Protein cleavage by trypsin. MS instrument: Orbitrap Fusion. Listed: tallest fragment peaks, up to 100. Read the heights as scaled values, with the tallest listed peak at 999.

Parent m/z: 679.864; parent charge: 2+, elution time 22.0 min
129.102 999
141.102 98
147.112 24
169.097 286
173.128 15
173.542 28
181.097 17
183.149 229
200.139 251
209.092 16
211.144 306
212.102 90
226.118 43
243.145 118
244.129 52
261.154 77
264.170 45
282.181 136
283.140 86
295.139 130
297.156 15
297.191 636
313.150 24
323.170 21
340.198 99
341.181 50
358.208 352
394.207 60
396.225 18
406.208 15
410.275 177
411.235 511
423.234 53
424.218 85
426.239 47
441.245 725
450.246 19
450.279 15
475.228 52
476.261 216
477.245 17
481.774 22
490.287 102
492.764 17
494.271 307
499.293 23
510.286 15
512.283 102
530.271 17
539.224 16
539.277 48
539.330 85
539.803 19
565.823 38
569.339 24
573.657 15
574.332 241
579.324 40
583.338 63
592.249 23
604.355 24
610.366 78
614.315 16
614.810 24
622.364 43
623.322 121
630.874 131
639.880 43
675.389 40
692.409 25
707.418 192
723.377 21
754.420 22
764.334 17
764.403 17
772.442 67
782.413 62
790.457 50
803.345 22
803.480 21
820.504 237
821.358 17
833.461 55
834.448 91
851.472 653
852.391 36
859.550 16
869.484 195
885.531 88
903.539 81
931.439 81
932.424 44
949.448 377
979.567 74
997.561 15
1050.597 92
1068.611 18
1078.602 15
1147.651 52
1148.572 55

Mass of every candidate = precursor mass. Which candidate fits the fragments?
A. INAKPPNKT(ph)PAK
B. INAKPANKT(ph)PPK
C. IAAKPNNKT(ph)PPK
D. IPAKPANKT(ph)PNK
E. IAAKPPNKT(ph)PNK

It is D, IPAKPANKT(ph)PNK. The number of matched b and y ions is 2 for A, 2 for B, 2 for C, 15 for D and 7 for E.

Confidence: high, 99%
Matched peaks: 129.102 y1-H2O | 441.245 y4-H3PO4 | 851.472 y8-H3PO4 | 297.191 int(PAK) | 411.235 int(KPAN) | 949.448 y8 | 358.208 y3 | 211.144 b2 | 169.097 int(PA) | 200.139 int(AK) | 574.332 y11-H3PO4^2+ | 820.504 b8 | 183.149 a2 | 410.275 b4 | 282.181 b3 | 630.874 p-H3PO4^2+ | 623.322 y11^2+ | 243.145 y2-H2O | 490.287 y9-H3PO4^2+ | 340.198 y3-H2O | 141.102 int(PA-CO) | 1050.597 y10-H3PO4 | 212.102 int(PN) | 283.140 int(PAN) | 931.439 y8-H2O | 903.539 b9-H3PO4 | 261.154 y2 | 979.567 y9-H3PO4 | 1148.572 y10 | 244.129 y2-NH3 | 475.228 y8^2+ | 1147.651 y11-H3PO4 | 341.181 y3-NH3 | 539.277 y9^2+ | 426.239 y8-H3PO4^2+ | 264.170 b3-H2O | 932.424 y8-NH3 | 579.324 int(PAKPAN) | 852.391 y7 | 692.409 b7 | 569.339 y5-H3PO4 | 147.112 y1 | 614.810 y11-NH3^2+ | 592.249 int(PANKT(ph)) | 754.420 y7-H3PO4 | 803.480 b8-NH3 | 764.334 y6-NH3 | 530.271 y9-H2O^2+ | 614.315 y11-H2O^2+ | 539.224 y4